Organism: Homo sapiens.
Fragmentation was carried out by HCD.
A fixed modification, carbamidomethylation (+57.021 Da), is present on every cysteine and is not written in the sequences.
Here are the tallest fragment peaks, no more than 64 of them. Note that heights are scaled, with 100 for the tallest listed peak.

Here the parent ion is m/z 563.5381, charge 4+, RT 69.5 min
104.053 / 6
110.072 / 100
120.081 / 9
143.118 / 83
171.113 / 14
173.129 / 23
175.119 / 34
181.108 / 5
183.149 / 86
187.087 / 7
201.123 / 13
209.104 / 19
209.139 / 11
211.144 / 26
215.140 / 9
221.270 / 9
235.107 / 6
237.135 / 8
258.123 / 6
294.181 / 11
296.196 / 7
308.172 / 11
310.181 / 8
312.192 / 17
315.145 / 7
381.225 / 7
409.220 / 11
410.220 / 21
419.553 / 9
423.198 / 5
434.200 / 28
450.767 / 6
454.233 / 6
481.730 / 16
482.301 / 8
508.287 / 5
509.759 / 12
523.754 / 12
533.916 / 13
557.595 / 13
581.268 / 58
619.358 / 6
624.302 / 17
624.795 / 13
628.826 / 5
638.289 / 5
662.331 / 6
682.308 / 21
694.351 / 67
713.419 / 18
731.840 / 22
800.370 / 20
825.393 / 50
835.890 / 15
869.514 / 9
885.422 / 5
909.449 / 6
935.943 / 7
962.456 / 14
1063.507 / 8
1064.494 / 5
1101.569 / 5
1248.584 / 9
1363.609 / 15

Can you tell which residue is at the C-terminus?
R, that is, arginine.

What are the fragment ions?
175.119 y1 +R; 434.200 y4 +GSD; 581.268 y5 +F; 694.351 y6 +L; 825.393 y7 +M; 962.456 y8 +H; 481.730 y8^2; 1063.507 y9 +T; 1248.584 y11 +GQ; 624.795 y11^2; 1363.609 y12 +D; 682.308 y12^2; 731.840 y13^2 +V; 800.370 y14^2 +H; 533.916 y14^3; 835.890 y15^2 +A; 557.595 y15^3; 885.422 y16^2 +V; 935.943 y17^2 +T; 624.302 y17^3; 171.113 b2 +GL; 482.301 b5 +PIT; 143.118 a2; 173.129 internal-TV-28; 181.108 internal-AH-28; 183.149 internal-LP-28; 201.123 internal-TV; 209.104 internal-AH; 209.139 internal-HV-28; 211.144 internal-LP; 215.140 internal-IT; 237.135 internal-HV; 294.181 internal-PIT-18; 308.172 internal-VAH; 312.192 internal-PIT; 409.220 internal-TVAH; 423.198 internal-AHVD; 619.358 internal-PITVAH; 104.053 immonium M; 110.072 immonium H; 120.081 immonium F

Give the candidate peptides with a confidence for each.
- GLPITVAHVDGQTHMLFGSDR	99%

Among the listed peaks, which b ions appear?
b2 and b5.

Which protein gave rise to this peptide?
Glutathione S-transferase kappa 1 (GSTK1, Q9Y2Q3), residues 182 to 202.

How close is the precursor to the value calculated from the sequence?
Theoretical m/z = 563.5377, thus error = +0.8 ppm.